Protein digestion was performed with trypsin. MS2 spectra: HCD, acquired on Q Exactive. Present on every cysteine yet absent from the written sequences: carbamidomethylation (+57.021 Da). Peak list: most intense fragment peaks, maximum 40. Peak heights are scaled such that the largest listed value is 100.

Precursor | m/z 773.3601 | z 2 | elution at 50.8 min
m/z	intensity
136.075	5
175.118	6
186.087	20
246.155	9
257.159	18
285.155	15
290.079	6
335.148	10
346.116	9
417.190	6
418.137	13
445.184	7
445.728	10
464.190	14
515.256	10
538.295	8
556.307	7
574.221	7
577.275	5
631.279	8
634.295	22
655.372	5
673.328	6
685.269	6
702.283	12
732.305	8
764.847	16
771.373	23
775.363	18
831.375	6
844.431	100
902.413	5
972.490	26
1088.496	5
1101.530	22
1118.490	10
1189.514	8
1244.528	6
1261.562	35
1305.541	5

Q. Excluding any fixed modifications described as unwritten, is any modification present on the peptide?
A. No modification to report.

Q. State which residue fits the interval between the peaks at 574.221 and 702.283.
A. Gap: 128.062 | Match: glutamine (Q) | Residue mass: 128.059

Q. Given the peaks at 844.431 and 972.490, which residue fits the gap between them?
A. Delta = 128.059; match: glutamine (Q) (residue mass 128.059).

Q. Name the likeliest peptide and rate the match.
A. GGAVCEQPLGLECR (prob. 99%)

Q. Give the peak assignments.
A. 175.118 (y(1)); 335.148 (y(2)); 464.190 (y(3)); 577.275 (y(4)); 634.295 (y(5)); 844.431 (y(7)); 972.490 (y(8)); 1101.530 (y(9)); 1261.562 (y(10)); 631.279 (y(10)++); 186.087 (b(3)); 285.155 (b(4)); 445.184 (b(5)); 574.221 (b(6)); 702.283 (b(7)); 1244.528 (y(10)-NH3); 257.159 (a(4)); 417.190 (a(5)); 764.847 (parent-NH3++); 290.079 (CE internal); 418.137 (CEQ internal)